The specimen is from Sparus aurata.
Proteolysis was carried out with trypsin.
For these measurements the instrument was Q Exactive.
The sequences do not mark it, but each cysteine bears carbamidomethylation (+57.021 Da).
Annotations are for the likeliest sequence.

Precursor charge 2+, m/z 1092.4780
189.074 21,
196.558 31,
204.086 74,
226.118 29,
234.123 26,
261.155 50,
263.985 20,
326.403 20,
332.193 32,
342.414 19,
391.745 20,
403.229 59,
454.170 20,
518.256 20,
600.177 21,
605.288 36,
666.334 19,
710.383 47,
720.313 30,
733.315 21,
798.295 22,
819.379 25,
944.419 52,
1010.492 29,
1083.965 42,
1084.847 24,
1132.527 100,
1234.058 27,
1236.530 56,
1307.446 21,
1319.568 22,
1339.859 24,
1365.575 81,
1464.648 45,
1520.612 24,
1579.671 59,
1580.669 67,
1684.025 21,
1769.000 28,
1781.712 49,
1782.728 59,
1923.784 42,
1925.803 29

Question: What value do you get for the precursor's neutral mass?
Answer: 2182.941 Da, the result of (m/z minus 1.00728) times 2.

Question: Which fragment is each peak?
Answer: 1365.58 = b10 | 1580.67 = b12 iso1 | 403.23 = y4 | 1579.67 = b12 | 1782.73 = b14 iso1 | 1236.53 = b9 | 944.42 = b7 | 261.16 = y2 | 1781.71 = b14 | 1464.65 = b11 | 1923.78 = b16 | 1083.97 = precursor-NH3(2+) | 605.29 = y6 | 332.19 = y3 | 720.31 = y7 | 234.12 = a2 | 819.38 = y8 | 518.26 = y5 | 666.33 = b5

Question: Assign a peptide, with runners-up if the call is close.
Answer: NFFTRYDYEEVDSDAANK
Assignment confidence: 99%

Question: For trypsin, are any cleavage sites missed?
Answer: 1 altogether: after R5.

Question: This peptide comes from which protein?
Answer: Phosphoglucomutase 1 (efcab7, A0A671W646), residues 504 to 521.